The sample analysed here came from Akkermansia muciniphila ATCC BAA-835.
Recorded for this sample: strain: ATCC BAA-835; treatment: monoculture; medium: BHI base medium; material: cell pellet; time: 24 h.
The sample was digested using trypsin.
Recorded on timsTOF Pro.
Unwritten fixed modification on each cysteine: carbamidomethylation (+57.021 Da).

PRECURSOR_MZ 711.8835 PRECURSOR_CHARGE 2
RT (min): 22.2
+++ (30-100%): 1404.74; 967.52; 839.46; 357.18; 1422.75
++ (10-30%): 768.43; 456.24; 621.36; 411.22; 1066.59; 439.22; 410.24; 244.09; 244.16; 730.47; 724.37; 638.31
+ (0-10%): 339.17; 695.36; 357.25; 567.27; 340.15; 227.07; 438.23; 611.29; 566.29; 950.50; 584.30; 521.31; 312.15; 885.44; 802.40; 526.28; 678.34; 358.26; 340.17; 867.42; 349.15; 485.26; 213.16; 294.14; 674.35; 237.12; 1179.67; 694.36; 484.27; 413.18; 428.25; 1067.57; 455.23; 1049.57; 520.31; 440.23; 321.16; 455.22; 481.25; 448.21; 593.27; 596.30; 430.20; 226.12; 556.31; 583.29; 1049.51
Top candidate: QDLVQAFTYLPK
Chance of being right: 99%
Other candidates: none
Monoisotopic mass: 1421.7555 Da | Precursor error: -2.1 ppm | Species: Akkermansia muciniphila | Order taken from the database: Q1-D2, P11-K12
What each peak is:
| m/z | ion |
|---|---|
| 244.16 | y2 |
| 357.25 | y3 |
| 520.31 | y4 |
| 621.36 | y5 |
| 768.43 | y6 |
| 839.46 | y7 |
| 967.52 | y8 |
| 484.27 | y8²⁺ |
| 1066.59 | y9 |
| 1179.67 | y10 |
| 244.09 | b2 |
| 357.18 | b3 |
| 456.24 | b4 |
| 584.30 | b5 |
| 802.40 | b7 |
| 950.50 | y8-NH3 |
| 1049.57 | y9-NH3 |
| 227.07 | b2-NH3 |
| 339.17 | b3-H2O |
| 340.15 | b3-NH3 |
| 438.23 | b4-H2O |
| 439.22 | b4-NH3 |
| 566.29 | b5-H2O |
| 567.27 | b5-NH3 |
| 638.31 | b6-NH3 |
| 885.44 | b8-H2O |
| 1049.51 | b9-NH3 |
| 428.25 | a4 |
| 556.31 | a5 |
| 1422.75 | prec |
| 213.16 | internal LV |
| 448.21 | internal QAFT |